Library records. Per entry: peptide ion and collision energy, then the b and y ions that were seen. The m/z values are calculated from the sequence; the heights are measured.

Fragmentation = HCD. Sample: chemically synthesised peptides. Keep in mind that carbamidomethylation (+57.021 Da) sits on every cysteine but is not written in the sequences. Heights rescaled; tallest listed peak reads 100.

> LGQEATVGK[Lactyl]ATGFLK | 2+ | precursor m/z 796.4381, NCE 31
147.113 46 = y1
171.113 8 = b2
260.197 13 = y2
299.171 45 = b3
407.265 4 = y3
428.214 28 = b4
464.287 18 = y4
499.251 11 = b5
514.275 1 = b10^2
547.316 1 = y10^2
565.334 25 = y5
593.309 9 = b12^2
600.299 7 = b6
636.372 31 = y6
756.389 3 = b8
836.488 9 = y7
893.509 100 = y8
992.578 24 = y9
1093.625 43 = y10
1164.662 38 = y11
1185.611 1 = b12
1293.705 29 = y12
1478.785 3 = y14

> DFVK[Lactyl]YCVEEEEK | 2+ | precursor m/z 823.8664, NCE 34
147.113 46 = y1
263.103 100 = b2
276.155 23 = y2
362.171 22 = b3
405.198 9 = y3
534.241 20 = y4
562.287 7 = b4
692.819 24 = y10^2
762.352 24 = y6

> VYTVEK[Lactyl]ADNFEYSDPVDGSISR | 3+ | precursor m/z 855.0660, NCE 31
175.119 11 = y1
260.148 1 = y5^2
262.151 8 = y2
263.139 18 = b2
364.187 10 = b3
375.235 4 = y3
396.711 1 = b6^2
415.722 40 = y8^2
462.267 1 = y4
463.255 2 = b4
473.235 5 = y9^2
516.751 1 = y10^2
519.289 37 = y5
546.764 1 = b9^2
592.298 4 = b5
620.298 3 = b10^2
634.315 35 = y6
684.820 1 = b11^2
733.384 10 = y7
766.351 1 = b12^2
792.414 7 = b6
830.437 100 = y8
863.451 6 = b7
867.381 1 = b14^2
945.464 18 = y9
978.478 7 = b8
986.450 1 = y17^2
1032.496 18 = y10
1092.521 5 = b9
1195.559 18 = y11
1239.589 3 = b10
1324.602 4 = y12
1368.632 1 = b11
1471.670 1 = y13
1531.695 1 = b12
1733.754 1 = b14

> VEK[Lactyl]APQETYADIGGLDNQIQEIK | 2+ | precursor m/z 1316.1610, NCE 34
147.113 11 = y1
229.118 13 = b2
260.197 15 = y2
389.239 8 = y3
429.234 100 = b3
500.271 35 = b4
517.298 34 = y4
630.382 23 = y5
758.441 9 = y6
872.484 35 = y7
937.444 5 = b17^2
955.473 6 = b8
987.511 24 = y8
1066.529 7 = y19^2
1100.595 6 = y9
1157.616 20 = y10
1189.573 6 = b10
1214.638 90 = y11
1327.722 39 = y12
1417.685 5 = b12
1442.749 23 = y13
1513.786 41 = y14
1676.849 17 = y15
1777.897 10 = y16

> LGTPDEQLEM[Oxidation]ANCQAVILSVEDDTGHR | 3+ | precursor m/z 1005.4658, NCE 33
171.113 8 = b2
175.119 42 = y1
272.160 15 = b3
470.247 37 = y4
585.274 12 = y5
700.301 23 = y6
741.341 10 = b7
829.344 57 = y7
854.425 14 = b8
928.412 41 = y8
983.468 12 = b9
1015.444 100 = y9
1128.528 91 = y10
1130.503 34 = b10
1241.612 79 = y11
1315.583 10 = b12
1340.680 30 = y12
1411.718 15 = y13

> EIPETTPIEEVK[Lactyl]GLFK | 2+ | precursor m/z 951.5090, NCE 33
147.113 9 = y1
243.134 7 = b2
294.181 13 = y2
340.187 6 = b3
407.265 2 = y3
464.287 18 = y4
469.229 11 = b4
570.277 1 = b5
616.350 11 = y10^2
664.403 21 = y5
671.325 2 = b6
763.471 12 = y6
830.446 12 = y14^2
892.514 10 = y7
1021.556 19 = y8
1134.641 7 = y9
1231.693 100 = y10
1332.741 16 = y11
1433.789 22 = y12
1562.831 6 = y13
1659.884 8 = y14

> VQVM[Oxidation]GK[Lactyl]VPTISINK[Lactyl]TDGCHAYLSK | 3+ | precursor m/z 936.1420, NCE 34
147.113 31 = y1
228.134 100 = b2
234.145 26 = y2
327.203 42 = b3
347.229 14 = y3
474.238 14 = b4
510.292 23 = y4
581.329 15 = y5
718.388 13 = y6
731.376 24 = b6
830.444 23 = b7
935.440 7 = y8

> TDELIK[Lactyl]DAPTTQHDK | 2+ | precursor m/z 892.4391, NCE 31
147.113 13 = y1
217.082 49 = b2
262.140 15 = y2
346.124 100 = b3
399.199 29 = y3
413.706 2 = y7^2
459.209 81 = b4
527.257 22 = y4
528.266 4 = b9^2
572.293 17 = b5
606.796 9 = y10^2
628.305 11 = y5
729.353 7 = y6
772.409 3 = b6
784.402 1 = y13^2
826.405 46 = y7
887.436 1 = b7
897.442 51 = y8
958.473 11 = b8
1012.469 70 = y9
1212.585 66 = y10
1325.670 10 = y11
1567.796 1 = y13
1682.823 1 = y14

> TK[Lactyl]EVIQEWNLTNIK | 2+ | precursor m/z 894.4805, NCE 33
147.113 15 = y1
260.197 7 = y2
302.171 74 = b2
374.240 13 = y3
431.214 100 = b3
475.287 27 = y4
530.282 28 = b4
588.372 10 = y5
643.366 5 = b5
657.340 2 = b10^2
702.414 17 = y6
888.494 23 = y7
900.467 2 = b7
1017.536 21 = y8
1145.595 26 = y9
1258.679 31 = y10
1357.747 18 = y11
1486.790 17 = y12

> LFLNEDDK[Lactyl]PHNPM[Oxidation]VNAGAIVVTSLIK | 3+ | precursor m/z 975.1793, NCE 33
147.113 30 = y1
187.144 2 = y3^2
260.197 13 = y2
261.160 100 = b2
373.281 5 = y3
374.244 8 = b3
460.313 12 = y4
488.287 4 = b4
561.361 19 = y5
617.329 4 = b5
660.429 19 = y6
759.497 19 = y7
764.942 6 = y15^2
847.383 3 = b7
872.582 16 = y8
890.493 7 = y17^2
939.019 17 = y18^2
943.619 8 = y9
1000.640 28 = y10
1039.077 4 = y19^2
1071.677 12 = y11
1096.591 20 = y20^2
1154.104 8 = y21^2
1185.720 21 = y12
1218.626 27 = y22^2
1275.647 17 = y23^2
1276.129 16 = b23^2
1284.789 9 = y13
1332.189 10 = y24^2
1332.671 15 = b24^2
1395.654 4 = b11
1405.723 3 = y25^2
1528.877 25 = y15
1642.920 4 = y16

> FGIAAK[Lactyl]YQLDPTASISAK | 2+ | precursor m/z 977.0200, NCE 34
147.113 8 = y1
205.097 9 = b2
218.150 7 = y2
305.182 21 = y3
318.181 19 = b3
389.218 12 = b4
418.266 8 = y4
460.255 8 = b5
505.298 18 = y5
576.335 11 = y6
660.372 7 = b6
677.383 4 = y7
689.356 1 = b12^2
774.436 100 = y8
823.435 4 = b7
889.463 30 = y9
951.493 1 = b8
1002.547 27 = y10
1130.605 17 = y11
1179.604 3 = b10
1276.657 3 = b11
1293.668 44 = y12
1493.785 11 = y13
1564.822 9 = y14
1635.859 4 = y15

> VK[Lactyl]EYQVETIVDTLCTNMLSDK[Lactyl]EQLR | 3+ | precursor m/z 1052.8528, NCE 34
175.119 35 = y1
288.203 20 = y2
300.192 38 = b2
410.216 6 = b6^2
416.262 22 = y3
429.234 37 = b3
474.737 8 = b7^2
525.261 13 = b8^2
545.304 21 = y4
581.803 5 = b9^2
592.298 11 = b4
631.337 4 = b10^2
720.356 31 = b5
739.375 5 = b12^2
745.420 47 = y5
819.425 30 = b6
860.447 36 = y6
947.479 100 = y7
948.467 52 = b7
1049.515 15 = b8
1060.563 65 = y8
1162.599 13 = b9
1191.604 26 = y9
1261.667 6 = b10
1305.647 33 = y10
1376.694 2 = b11
1406.694 36 = y11
1435.178 36 = b23^2

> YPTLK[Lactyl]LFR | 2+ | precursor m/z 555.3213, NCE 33
175.119 9 = y1
261.123 11 = b2
318.197 2 = y4^2
322.187 11 = y2
362.171 5 = b3
374.739 4 = y5^2
425.263 1 = y6^2
435.271 18 = y3
473.790 73 = y7^2
475.255 1 = b4
635.388 40 = y4
675.371 1 = b5
748.472 51 = y5
788.455 1 = b6
849.519 100 = y6
946.572 43 = y7

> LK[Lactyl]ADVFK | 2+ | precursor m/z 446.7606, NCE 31
147.113 43 = y1
294.181 42 = y2
314.207 36 = b2
385.245 7 = b3
390.219 12 = y6^2
393.250 24 = y3
500.271 11 = b4
508.277 13 = y4
579.314 100 = y5
599.340 5 = b5
746.408 1 = b6
779.430 68 = y6